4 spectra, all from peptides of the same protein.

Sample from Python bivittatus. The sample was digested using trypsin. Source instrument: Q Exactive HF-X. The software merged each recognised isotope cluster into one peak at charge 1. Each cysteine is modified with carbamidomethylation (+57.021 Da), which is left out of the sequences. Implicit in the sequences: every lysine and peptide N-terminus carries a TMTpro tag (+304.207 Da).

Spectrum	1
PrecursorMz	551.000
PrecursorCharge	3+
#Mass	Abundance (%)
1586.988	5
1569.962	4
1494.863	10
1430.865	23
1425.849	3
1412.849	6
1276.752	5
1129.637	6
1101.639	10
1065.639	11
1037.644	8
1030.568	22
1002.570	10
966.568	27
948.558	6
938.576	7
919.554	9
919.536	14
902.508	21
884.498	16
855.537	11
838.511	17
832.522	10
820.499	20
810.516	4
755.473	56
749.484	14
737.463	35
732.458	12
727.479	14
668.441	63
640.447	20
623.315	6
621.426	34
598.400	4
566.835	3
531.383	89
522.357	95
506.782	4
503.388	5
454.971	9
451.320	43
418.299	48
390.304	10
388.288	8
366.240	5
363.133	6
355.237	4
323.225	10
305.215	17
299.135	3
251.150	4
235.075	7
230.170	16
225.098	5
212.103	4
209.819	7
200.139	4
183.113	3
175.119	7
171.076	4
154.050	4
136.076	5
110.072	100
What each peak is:
110.072	imm H
522.357	y2
531.383	b2
668.441	b3
755.473	b4
418.299	b1
451.320	y1
737.463	b4-H2O
621.426	y3
966.568	b6-CH4SO
1030.568	b6
902.508	b5
640.447	a3
305.215	tag ion
838.511	b5-CH4SO
884.498	b5-H2O
727.479	a4
749.484	y4
732.458	y4-NH3
1065.639	b7-CH4SO
390.304	a1
1101.639	a7
832.522	y5-CH4SO
1002.570	a6
919.554	y6-CH4SO
235.075	internal SM(+15.99)
363.133	internal SM(+15.99)Q
1129.637	b7
225.098	internal HS
503.388	a2
251.150	internal LH
506.782	b6-H2O++
Interpretation: LLHSM(+15.99)QVAK
Est. probability: 0.99

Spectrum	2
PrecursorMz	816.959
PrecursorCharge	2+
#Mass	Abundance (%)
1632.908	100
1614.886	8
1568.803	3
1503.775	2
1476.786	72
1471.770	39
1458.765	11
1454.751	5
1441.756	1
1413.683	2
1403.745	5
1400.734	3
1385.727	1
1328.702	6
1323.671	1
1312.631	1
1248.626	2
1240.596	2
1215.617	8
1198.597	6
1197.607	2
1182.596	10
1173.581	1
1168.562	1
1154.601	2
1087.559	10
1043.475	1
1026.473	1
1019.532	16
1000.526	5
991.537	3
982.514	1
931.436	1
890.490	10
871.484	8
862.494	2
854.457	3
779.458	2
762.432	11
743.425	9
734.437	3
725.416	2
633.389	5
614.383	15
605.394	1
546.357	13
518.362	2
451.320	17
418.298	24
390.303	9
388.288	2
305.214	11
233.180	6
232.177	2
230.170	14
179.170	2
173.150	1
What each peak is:
1632.908	prec
418.298	b1
451.320	y1
1019.532	b6
614.383	y2
546.357	b2
305.214	tag ion
762.432	b4
1087.559	y6
890.490	b5
1182.596	b7
390.303	a1
743.425	y3
871.484	y4
1215.617	y7
1198.597	y7-NH3
633.389	b3
1000.526	y5
854.457	y4-NH3
734.437	a4
991.537	a6
1154.601	a7
518.362	a2
862.494	a5
725.416	y3-H2O
1197.607	y7-H2O
605.394	a3
982.514	y5-H2O
Interpretation: LQSEQEYK
Est. probability: 0.99

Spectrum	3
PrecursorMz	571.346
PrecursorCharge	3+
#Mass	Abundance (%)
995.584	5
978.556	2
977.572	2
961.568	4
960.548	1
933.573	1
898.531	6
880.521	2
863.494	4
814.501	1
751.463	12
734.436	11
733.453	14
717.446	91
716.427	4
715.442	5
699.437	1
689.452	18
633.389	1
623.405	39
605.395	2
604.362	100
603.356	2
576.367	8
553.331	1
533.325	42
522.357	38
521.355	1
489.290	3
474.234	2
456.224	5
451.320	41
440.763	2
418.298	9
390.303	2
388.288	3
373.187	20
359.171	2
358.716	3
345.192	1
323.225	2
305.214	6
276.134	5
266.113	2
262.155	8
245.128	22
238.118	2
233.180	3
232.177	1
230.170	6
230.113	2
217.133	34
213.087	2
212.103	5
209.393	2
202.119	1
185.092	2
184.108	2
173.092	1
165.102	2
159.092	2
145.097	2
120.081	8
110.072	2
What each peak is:
604.362	b3
717.446	b4
533.325	b2
451.320	y1
623.405	y3
522.357	y2
217.133	internal PF-CO
245.128	internal PF
373.187	internal PFQ
689.452	a4
733.453	y4-H2O
751.463	y4
734.436	y4-NH3
418.298	b1
120.081	imm F
576.367	a3
305.214	tag ion
898.531	y5
276.134	internal FQ
995.584	y6
212.103	internal QT-H2O
961.568	b6
489.290	y6-H2O++
390.303	a1
230.113	internal QT
145.097	internal TA-CO
880.521	y5-H2O
474.234	internal PFQT
977.572	y6-H2O
605.395	y3-H2O
978.556	y6-NH3
440.763	y5-H2O++
814.501	b5
933.573	a6
699.437	b4-H2O
173.092	internal TA
202.119	internal QT-CO
Interpretation: LDAIPFQTAK
Est. probability: 0.99

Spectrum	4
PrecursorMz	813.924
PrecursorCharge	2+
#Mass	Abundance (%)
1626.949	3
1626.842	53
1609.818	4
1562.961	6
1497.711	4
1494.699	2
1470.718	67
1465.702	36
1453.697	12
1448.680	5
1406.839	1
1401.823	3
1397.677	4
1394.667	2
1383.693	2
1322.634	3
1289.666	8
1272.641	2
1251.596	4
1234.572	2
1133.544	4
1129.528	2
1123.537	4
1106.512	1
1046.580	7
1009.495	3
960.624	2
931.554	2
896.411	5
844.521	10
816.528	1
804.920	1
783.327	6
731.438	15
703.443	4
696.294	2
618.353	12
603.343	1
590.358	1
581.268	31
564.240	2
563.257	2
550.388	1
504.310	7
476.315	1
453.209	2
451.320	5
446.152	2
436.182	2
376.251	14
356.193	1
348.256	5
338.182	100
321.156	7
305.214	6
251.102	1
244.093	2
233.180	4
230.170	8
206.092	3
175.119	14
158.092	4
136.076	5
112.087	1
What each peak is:
338.182	y2
1626.842	prec
581.268	y4
731.438	b4
175.119	y1
376.251	b1
618.353	b3
844.521	b5
1289.666	b9
321.156	y2-NH3
1046.580	b7
504.310	b2
305.214	tag ion
783.327	y6
348.256	a1
136.076	imm Y
896.411	y7
158.092	y1-NH3
703.443	a4
1251.596	y10
1123.537	y9
1009.495	y8
564.240	y4-NH3
696.294	y5
1234.572	y10-NH3
931.554	b6
446.152	internal SDQD
453.209	y3
563.257	y4-H2O
436.182	y3-NH3
244.093	internal DQ
1272.641	b9-NH3
112.087	imm R-NH3
356.193	internal QNL
476.315	a2
590.358	a3
1106.512	y9-NH3
816.528	a5
804.920	prec-H2O++
Interpretation: AQNLISDQDYR
Est. probability: 0.99

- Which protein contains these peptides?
  Nebulin-related-anchoring protein (NRAP, A0A9F2R2M4).

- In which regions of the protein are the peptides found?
  LLHSMQVAK (13-21), LDAIPFQTAK (456-465), LQSEQEYK (750-757), AQNLISDQDYR (782-792).

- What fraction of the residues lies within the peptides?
  In residues: 38 of 1145, or 3%.